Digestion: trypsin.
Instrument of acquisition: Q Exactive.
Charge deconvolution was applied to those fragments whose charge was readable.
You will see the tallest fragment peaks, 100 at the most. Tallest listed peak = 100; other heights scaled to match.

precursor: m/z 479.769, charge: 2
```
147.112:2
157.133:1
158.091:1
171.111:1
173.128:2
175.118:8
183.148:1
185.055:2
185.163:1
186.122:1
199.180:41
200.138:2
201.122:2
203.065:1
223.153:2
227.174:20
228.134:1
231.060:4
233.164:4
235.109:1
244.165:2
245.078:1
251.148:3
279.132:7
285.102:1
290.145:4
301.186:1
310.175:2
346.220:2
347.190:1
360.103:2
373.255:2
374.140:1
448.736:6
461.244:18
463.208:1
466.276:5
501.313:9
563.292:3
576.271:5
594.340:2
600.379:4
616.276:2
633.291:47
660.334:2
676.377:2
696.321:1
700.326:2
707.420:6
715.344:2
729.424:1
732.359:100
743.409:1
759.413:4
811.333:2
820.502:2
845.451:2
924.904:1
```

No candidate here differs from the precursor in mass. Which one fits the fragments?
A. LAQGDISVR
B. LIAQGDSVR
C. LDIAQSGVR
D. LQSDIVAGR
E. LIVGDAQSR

E, that is, LIVGDAQSR. Count of matched b and y ions: 2 for A, 4 for B, 2 for C, 2 for D and 7 for E.

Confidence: very high, 99%
Assignments: 158.091 [y1-NH3]; 175.118 [y1]; 199.180 [a2]; 227.174 [b2]; 461.244 [y4]; 576.271 [y5]; 633.291 [y6]; 732.359 [y7]; 845.451 [y8]